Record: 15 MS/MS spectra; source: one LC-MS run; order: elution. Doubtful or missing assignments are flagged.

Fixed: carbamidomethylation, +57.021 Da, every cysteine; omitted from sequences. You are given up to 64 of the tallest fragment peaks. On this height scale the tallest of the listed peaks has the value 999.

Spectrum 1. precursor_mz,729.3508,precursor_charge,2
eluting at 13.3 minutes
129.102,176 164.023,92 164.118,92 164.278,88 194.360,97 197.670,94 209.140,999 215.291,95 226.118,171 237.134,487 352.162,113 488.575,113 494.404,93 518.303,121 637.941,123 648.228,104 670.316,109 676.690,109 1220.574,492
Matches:
* HVDEDTIEENKK as its M+1 isotope (0.80)
Neutral mass: 1456.687 Da (M+1 peak)
Fragment matches: y4 at 518.303, y10 at 1220.574, b2 at 237.134, b3 at 352.162, y1-H2O at 129.102, a2 at 209.140

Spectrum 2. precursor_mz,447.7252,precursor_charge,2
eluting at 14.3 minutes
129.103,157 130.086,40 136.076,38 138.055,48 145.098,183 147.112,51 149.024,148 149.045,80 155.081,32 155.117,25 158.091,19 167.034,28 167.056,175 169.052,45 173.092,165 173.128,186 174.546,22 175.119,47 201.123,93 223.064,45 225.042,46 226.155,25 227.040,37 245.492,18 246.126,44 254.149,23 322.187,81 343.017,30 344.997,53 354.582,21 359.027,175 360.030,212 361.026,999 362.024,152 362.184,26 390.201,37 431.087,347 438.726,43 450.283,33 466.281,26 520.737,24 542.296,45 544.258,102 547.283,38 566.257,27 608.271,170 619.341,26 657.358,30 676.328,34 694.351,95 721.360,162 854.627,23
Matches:
* TAIAM(+15.99)GADK as its M+1 isotope (0.99)
Share of listed intensity explained: 21% | Bond coverage: 4 of 8 | Neutral mass: 893.436 Da (M+1 peak)
Fragment matches: y1 at 147.112, y4 at 390.201, y6 at 608.271, y7 at 721.360, b2 at 173.092, y1-H2O at 129.103, y1-NH3 at 130.086, y7-CH4SO at 657.358, b2-H2O at 155.081, a2 at 145.098

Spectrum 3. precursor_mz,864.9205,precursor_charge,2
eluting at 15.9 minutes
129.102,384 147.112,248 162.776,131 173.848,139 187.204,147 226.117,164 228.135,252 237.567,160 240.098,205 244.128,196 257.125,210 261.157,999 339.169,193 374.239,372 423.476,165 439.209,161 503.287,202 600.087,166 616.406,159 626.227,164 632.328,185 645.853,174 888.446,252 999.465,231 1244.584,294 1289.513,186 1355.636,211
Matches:
* LNQQNNQQQEELNK as its M+1 isotope (0.99)
Share of listed intensity explained: 67% | Bond coverage: 8 of 13 | Neutral mass: 1727.826 Da (M+1 peak)
Fragment matches: y1 at 147.112, y2 at 261.157, y3 at 374.239, y4 at 503.287, y5 at 632.328, y7 at 888.446, y10 at 1244.584, b2 at 228.135, y1-H2O at 129.102, y2-NH3 at 244.128, y8-NH3 at 999.465, y11-NH3 at 1355.636, b3-NH3 at 339.169, int(QQ) at 257.125

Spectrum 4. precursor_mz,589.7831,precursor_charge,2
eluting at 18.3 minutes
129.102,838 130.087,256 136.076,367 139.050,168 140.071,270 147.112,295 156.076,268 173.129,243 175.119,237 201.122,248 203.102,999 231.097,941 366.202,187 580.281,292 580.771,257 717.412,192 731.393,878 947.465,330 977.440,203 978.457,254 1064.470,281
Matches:
* TESEPDTLSAK as its M+1 isotope (0.75)
Neutral mass: 1177.552 Da (M+1 peak)
Fragment matches: y1 at 147.112, y7 at 731.393, y7²⁺ at 366.202, y9 at 947.465, b2 at 231.097, y1-H2O at 129.102, y1-NH3 at 130.087, y2-NH3 at 201.122, a2 at 203.102, parent-H2O²⁺ at 580.281, parent-NH3²⁺ at 580.771

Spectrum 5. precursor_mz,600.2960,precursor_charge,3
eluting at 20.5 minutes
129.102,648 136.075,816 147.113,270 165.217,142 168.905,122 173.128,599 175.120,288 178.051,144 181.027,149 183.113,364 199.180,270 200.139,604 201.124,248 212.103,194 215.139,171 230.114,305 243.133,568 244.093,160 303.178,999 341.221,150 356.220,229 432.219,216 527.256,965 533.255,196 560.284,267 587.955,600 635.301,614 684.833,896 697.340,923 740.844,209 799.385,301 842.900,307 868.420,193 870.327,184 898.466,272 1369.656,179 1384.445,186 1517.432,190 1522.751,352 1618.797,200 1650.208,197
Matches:
* LSTQVENESIHQEQR as its M+1 isotope (0.99)
Share of listed intensity explained: 46% | Bond coverage: 9 of 14 | Neutral mass: 1797.866 Da (M+1 peak)
Fragment matches: y1 at 175.120, y2 at 303.178, y3 at 432.219, y4 at 560.284, y5 at 697.340, y10²⁺ at 635.301, y11²⁺ at 684.833, y13²⁺ at 799.385, y13³⁺ at 533.255, y14²⁺ at 842.900, b2 at 201.124, b2-H2O at 183.113, a2 at 173.128, int(TQ-H2O) at 212.103, int(TQ) at 230.114, int(EN) at 244.093

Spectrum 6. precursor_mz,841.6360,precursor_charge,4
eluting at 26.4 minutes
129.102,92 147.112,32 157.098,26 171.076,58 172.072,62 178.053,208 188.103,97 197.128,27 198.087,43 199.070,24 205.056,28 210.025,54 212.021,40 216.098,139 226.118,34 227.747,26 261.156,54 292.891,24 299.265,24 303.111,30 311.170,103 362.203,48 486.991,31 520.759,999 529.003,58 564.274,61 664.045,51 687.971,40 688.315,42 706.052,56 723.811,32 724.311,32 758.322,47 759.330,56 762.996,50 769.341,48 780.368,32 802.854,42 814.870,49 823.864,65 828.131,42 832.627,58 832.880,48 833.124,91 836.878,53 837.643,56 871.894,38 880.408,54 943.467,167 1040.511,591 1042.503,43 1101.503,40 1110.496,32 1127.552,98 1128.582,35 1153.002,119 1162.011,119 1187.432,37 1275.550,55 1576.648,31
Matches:
* NTINSERDESENGSLLMNGSSSPPNNQQTNK as its M+1 isotope (0.85)
* NTINSERDESENGSLLMN(+0.98)GSSSPPNNQQTNK (0.05)
Deamidation and a 13C precursor both add about 1 Da.
Share of listed intensity explained: 68% | Bond coverage: 11 of 30 | Neutral mass: 3362.515 Da (M+1 peak)
Fragment matches for the leading candidate: y1 at 147.112, y2 at 261.156, y3 at 362.203, y8 at 943.467, y9 at 1040.511, y9²⁺ at 520.759, y10 at 1127.552, y10²⁺ at 564.274, b2 at 216.098, b11 at 1275.550, b13²⁺ at 723.811, b15²⁺ at 823.864, b16²⁺ at 880.408, b22²⁺ at 1162.011, y1-H2O at 129.102, b2-H2O at 198.087, b2-NH3 at 199.070, b3-H2O at 311.170, b14-H2O²⁺ at 758.322, b15-H2O²⁺ at 814.870, b16-NH3²⁺ at 871.894, b22-H2O²⁺ at 1153.002, a2 at 188.103, parent-H2O⁴⁺ at 836.878, int(NG) at 172.072, int(MNG) at 303.111, b13²⁺+i at 724.311

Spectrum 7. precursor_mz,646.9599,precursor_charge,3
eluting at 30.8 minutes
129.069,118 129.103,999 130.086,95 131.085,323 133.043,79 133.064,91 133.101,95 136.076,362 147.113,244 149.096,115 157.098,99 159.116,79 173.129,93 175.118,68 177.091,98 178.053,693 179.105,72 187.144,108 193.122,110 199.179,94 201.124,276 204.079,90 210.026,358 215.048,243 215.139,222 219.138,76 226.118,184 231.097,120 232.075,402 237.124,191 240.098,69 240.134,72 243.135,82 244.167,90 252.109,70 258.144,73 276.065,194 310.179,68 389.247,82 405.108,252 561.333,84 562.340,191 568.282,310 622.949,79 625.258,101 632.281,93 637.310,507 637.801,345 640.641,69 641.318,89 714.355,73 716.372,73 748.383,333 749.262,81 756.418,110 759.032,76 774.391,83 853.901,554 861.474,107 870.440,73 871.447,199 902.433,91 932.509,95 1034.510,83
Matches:
* ACCDEIEQALTEENKK as its M+1 isotope (0.99)
Share of listed intensity explained: 30% | Bond coverage: 9 of 15 | Neutral mass: 1937.858 Da (M+1 peak)
Fragment matches: y1 at 147.113, y3 at 389.247, y6 at 748.383, y7 at 861.474, y8 at 932.509, y12²⁺ at 716.372, y14²⁺ at 853.901, y15³⁺ at 622.949, b2 at 232.075, b6 at 749.262, y1-H2O at 129.103, y1-NH3 at 130.086, a2 at 204.079, immonium C(cam) at 133.043

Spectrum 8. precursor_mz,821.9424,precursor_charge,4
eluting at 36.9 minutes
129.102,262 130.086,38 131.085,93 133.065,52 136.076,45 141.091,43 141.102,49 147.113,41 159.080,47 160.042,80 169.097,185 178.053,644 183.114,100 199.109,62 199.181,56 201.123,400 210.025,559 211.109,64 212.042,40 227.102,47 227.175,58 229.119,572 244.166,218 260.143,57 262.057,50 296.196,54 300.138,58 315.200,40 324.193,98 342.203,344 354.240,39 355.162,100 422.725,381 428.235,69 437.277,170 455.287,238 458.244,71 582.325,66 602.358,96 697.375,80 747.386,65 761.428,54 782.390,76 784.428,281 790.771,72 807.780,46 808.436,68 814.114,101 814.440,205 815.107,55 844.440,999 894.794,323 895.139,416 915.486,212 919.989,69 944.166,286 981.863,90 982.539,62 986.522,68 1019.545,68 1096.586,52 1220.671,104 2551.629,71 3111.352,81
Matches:
* EVILFPAMKPEQVSKPVTTTTAAPTTTEAPK as its M+1 isotope (0.90)
Share of listed intensity explained: 58% | Bond coverage: 11 of 30 | Neutral mass: 3283.740 Da (M+1 peak)
Fragment matches: y1 at 147.113, y2 at 244.166, y3 at 315.200, y7 at 747.386, y8 at 844.440, y8²⁺ at 422.725, y9 at 915.486, y9²⁺ at 458.244, y10 at 986.522, y26³⁺ at 894.794, b2 at 229.119, b3 at 342.203, b4 at 455.287, b5 at 602.358, b23²⁺ at 1220.671, b23³⁺ at 814.114, y1-H2O at 129.102, y1-NH3 at 130.086, b2-H2O at 211.109, b3-H2O at 324.193, b4-H2O at 437.277, a2 at 201.123, int(PA-CO) at 141.102, int(PA) at 169.097, int(PT) at 199.109, int(IL-CO) at 199.181, int(PE) at 227.102, int(IL) at 227.175, int(MK) at 260.143, int(PAM) at 300.138, int(PEQ) at 355.162, int(PAMK) at 428.235

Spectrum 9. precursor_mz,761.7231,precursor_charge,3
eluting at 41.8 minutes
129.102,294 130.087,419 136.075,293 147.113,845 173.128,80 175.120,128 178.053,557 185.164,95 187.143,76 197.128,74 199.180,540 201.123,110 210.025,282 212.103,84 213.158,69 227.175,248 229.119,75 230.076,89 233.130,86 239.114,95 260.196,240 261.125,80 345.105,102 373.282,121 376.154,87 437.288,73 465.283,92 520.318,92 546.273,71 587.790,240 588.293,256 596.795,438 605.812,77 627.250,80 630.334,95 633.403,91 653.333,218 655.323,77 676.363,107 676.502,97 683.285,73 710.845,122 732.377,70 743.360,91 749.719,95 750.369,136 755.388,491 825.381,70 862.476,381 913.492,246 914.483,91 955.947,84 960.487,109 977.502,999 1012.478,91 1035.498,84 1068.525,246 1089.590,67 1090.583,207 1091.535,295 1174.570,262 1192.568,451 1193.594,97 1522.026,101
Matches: not identified
Neutral mass: 2282.147 Da

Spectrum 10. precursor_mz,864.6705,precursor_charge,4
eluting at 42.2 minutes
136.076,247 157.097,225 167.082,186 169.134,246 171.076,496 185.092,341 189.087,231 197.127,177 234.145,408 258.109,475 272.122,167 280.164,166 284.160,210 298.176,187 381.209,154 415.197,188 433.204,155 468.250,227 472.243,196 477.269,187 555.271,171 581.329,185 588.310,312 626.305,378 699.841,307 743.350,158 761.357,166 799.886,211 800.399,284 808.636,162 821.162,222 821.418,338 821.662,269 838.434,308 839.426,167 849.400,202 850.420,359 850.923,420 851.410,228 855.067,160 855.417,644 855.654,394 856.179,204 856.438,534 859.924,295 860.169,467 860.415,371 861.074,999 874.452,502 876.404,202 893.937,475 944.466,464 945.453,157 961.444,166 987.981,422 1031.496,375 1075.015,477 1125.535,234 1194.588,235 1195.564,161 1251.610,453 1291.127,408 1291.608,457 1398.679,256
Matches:
* STSPVTTSIPSFTSSSTSTSLFGPTTTTTDKDSK as its M+1 isotope (0.99)
Share of listed intensity explained: 67% | Bond coverage: 17 of 33 | Neutral mass: 3454.653 Da (M+1 peak)
Fragment matches: y2 at 234.145, y4 at 477.269, y11 at 1194.588, y12 at 1251.610, y12²⁺ at 626.305, y13 at 1398.679, y13²⁺ at 699.841, y15²⁺ at 799.886, y16²⁺ at 850.420, y17²⁺ at 893.937, y18²⁺ at 944.466, y19²⁺ at 987.981, y20²⁺ at 1031.496, y21²⁺ at 1075.015, y22²⁺ at 1125.535, y25²⁺ at 1291.127, y25³⁺ at 861.074, b2 at 189.087, b5 at 472.243, b8 at 761.357, b9 at 874.452, b2-H2O at 171.076, b3-H2O at 258.109, b6-H2O at 555.271, b8-H2O at 743.350, b9-H2O at 856.438, parent-H2O⁴⁺ at 859.924, parent-NH3⁴⁺ at 860.169, int(SP-CO) at 157.097, int(SP-H2O) at 167.082, int(PV-CO) at 169.134, int(SP) at 185.092, int(PV) at 197.127, int(PVT-H2O) at 280.164, int(SPV) at 284.160, int(PVT) at 298.176, y16²⁺+i at 850.923, parent-NH3⁴⁺+i at 860.415

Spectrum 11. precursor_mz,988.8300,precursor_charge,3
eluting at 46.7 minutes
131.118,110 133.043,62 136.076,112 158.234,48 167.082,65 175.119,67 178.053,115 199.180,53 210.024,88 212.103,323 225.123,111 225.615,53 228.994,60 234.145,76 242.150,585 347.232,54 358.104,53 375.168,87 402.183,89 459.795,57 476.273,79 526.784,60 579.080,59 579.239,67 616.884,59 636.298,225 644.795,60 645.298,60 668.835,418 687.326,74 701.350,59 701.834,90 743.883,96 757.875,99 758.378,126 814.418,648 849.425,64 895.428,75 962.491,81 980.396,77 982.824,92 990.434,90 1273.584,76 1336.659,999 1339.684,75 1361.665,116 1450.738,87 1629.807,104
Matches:
* IQCYSSNQHLGIIIPNYLNVCEISK as its M+1 isotope (0.90)
Share of listed intensity explained: 70% | Bond coverage: 11 of 24 | Neutral mass: 2963.468 Da (M+1 peak)
Fragment matches: y2 at 234.145, y3 at 347.232, y4 at 476.273, y5 at 636.298, y7 at 849.425, y8 at 962.491, y11 at 1336.659, y11²⁺ at 668.835, y23²⁺ at 1361.665, b2 at 242.150, b3 at 402.183, b11²⁺ at 644.795, b13²⁺ at 757.875, b14²⁺ at 814.418, b2-NH3 at 225.123, parent-NH3³⁺ at 982.824, int(PN) at 212.103, int(PNY) at 375.168, immonium C(cam) at 133.043, immonium Y at 136.076, b11²⁺+i at 645.298, b13²⁺+i at 758.378

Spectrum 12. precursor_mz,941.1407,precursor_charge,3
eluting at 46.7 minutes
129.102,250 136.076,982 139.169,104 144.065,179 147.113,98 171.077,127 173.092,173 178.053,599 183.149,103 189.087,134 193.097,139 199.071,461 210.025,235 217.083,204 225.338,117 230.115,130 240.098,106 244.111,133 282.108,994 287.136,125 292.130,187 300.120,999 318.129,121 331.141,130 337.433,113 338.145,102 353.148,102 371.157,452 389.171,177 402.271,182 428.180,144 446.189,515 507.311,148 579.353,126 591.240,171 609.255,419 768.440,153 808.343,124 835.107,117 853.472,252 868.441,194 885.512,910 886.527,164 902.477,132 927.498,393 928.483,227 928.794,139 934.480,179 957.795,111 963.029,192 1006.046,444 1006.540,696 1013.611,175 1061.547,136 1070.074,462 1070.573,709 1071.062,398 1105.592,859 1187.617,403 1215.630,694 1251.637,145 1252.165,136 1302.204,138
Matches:
* DTTAGYAQSAFSTYNQVKPLSWGVVK as its M+3 isotope (0.90)
Share of listed intensity explained: 66% | Bond coverage: 12 of 25 | Neutral mass: 2820.400 Da (M+3 peak)
Fragment matches: y1 at 147.113, y4 at 402.271, y8 at 885.512, y9 at 1013.611, y9²⁺ at 507.311, y15²⁺ at 853.472, y18²⁺ at 1006.046, y19²⁺ at 1070.074, y20²⁺ at 1105.592, y22²⁺ at 1215.630, b2 at 217.083, b3 at 318.129, b4 at 389.171, b5 at 446.189, b6 at 609.255, b8 at 808.343, y1-H2O at 129.102, y19-NH3²⁺ at 1061.547, b2-H2O at 199.071, b3-H2O at 300.120, b4-H2O at 371.157, b5-H2O at 428.180, b6-H2O at 591.240, a2 at 189.087, parent-NH3³⁺ at 934.480, int(TA) at 173.092, int(TAG) at 230.115, int(WG) at 244.111, int(AQS) at 287.136, int(AGY) at 292.130, int(SWG) at 331.141, immonium Y at 136.076, y18²⁺+i at 1006.540, y19²⁺+i at 1070.573

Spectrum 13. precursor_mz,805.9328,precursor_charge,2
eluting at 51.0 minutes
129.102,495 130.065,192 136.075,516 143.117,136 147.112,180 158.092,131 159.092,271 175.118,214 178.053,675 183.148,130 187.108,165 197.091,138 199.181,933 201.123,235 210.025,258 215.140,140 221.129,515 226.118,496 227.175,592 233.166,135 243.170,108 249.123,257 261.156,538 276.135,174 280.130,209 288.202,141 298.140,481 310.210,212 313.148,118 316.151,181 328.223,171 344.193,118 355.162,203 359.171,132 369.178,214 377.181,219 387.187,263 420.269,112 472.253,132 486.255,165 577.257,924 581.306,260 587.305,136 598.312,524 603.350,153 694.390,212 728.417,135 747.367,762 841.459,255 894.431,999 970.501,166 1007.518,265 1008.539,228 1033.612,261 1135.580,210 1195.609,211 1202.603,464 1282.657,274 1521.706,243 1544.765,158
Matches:
* LLTFQIFGISNDNK as its M+1 isotope (0.99)
Share of listed intensity explained: 42% | Bond coverage: 9 of 13 | Neutral mass: 1609.851 Da (M+1 peak)
Fragment matches: y1 at 147.112, y2 at 261.156, y5 at 577.257, y7 at 747.367, y8 at 894.431, y9 at 1007.518, y10 at 1135.580, y11 at 1282.657, b2 at 227.175, b3 at 328.223, b5 at 603.350, b9 at 1033.612, y1-H2O at 129.102, b3-H2O at 310.210, a2 at 199.181, int(TFQ-H2O) at 359.171, int(TFQ) at 377.181

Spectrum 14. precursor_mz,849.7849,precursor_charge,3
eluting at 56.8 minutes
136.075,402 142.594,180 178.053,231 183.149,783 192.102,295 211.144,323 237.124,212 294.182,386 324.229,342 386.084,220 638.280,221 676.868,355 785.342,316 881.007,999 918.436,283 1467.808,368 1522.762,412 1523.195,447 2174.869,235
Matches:
* YTTNGTFPPVPILLIVDDSAHFK as its M+2 isotope (0.60)
Neutral mass: 2546.333 Da (M+2 peak)
Fragment matches: y2 at 294.182, y8 at 918.436, y13 at 1467.808, y16²⁺ at 881.007, b6 at 638.280, b7 at 785.342, a2 at 237.124, int(PI-CO) at 183.149, int(PI) at 211.144, int(PIL) at 324.229, immonium Y at 136.075

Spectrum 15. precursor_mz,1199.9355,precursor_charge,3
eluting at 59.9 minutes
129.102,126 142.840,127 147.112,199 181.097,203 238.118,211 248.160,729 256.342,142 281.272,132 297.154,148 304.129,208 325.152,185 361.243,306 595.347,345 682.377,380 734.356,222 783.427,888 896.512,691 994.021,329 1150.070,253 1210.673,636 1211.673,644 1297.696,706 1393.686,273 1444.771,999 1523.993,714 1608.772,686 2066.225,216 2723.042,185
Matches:
* GGSLFGNTPTGGSLFGSAPTGSSLFSGGSLLTSSFLTK as its M+3 isotope (0.90)
Share of listed intensity explained: 76% | Bond coverage: 13 of 37 | Neutral mass: 3596.785 Da (M+3 peak)
Fragment matches: y1 at 147.112, y2 at 248.160, y3 at 361.243, y5 at 595.347, y6 at 682.377, y7 at 783.427, y8 at 896.512, y12 at 1210.673, y13 at 1297.696, y14 at 1444.771, y20²⁺ at 994.021, b8 at 734.356, b15 at 1393.686, b18 at 1608.772, y1-H2O at 129.102, b4-H2O at 297.154, y12+i at 1211.673

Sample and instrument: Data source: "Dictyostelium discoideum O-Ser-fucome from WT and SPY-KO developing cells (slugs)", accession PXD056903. The sample material stems from Dictyostelium discoideum. O-fucosylated proteins of Dictyostelium discoideum slugs were captured by immunoprecipitation with anti-O-Ser-fucose antibodies. Wild-type AX3 was compared with a spy knockout lacking the O-fucosyltransferase, using three biological replicates with three technical replicates each. Anti-FOS antibody bead immunoprecipitation from CHAPS lysate, elution with methylfucoside in urea, reduction, alkylation, LysC/trypsin digestion, C18 cleanup; nanoLC 75 min gradient, Q Exactive Plus, stepped HCD, top 20. Sample conditions: strain: AX3; genotype: wild type; treatment: immunoprecipitation with anti-O-Ser-fucose antibody; extract: anti-FOS immunoprecipitate. Proteins were digested with trypsin. The measurements used Q Exactive Plus as the mass spectrometer and HCD for fragmentation.